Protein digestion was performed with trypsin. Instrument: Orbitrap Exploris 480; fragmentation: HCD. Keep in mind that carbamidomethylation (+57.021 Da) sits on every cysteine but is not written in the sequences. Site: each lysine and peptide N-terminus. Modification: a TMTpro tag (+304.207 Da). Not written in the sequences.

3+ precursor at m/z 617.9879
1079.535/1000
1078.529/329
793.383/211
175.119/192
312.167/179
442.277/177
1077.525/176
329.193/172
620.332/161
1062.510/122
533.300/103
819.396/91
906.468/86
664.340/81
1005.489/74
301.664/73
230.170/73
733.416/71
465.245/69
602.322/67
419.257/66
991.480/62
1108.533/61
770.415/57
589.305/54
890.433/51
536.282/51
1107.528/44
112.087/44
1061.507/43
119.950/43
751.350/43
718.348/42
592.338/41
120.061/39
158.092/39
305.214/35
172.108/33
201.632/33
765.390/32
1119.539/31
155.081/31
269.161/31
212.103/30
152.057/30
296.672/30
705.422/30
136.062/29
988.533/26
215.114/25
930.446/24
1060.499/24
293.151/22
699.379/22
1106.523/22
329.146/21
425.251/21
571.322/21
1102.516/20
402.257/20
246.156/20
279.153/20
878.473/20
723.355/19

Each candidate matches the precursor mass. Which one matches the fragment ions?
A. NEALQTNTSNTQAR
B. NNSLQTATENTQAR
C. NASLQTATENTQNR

B fits best.

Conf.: confident, 99%
Fragment assignments: 175.12: y(1), 620.33: b(3), 533.30: b(2), 819.40: y(7), 733.42: b(4), 602.32: b(3)-H2O, 419.26: b(1), 991.48: y(9), 589.31: y(5), 890.43: y(8), 112.09: imm. R-NH3, 718.35: y(6), 592.34: a(3), 158.09: y(1)-NH3, 305.21: tag ion, 1119.54: y(10), 705.42: a(4), 1102.52: y(10)-NH3, 246.16: y(2)
Apparently also in the isolation window: CAQELPGR/2 at m/z 617.83, with 329.19: y(3), 442.28: y(4), 536.28: b(2), 571.32: y(5), 664.34: b(3), 699.38: y(6), 770.42: y(7), 793.38: b(4), 906.47: b(5)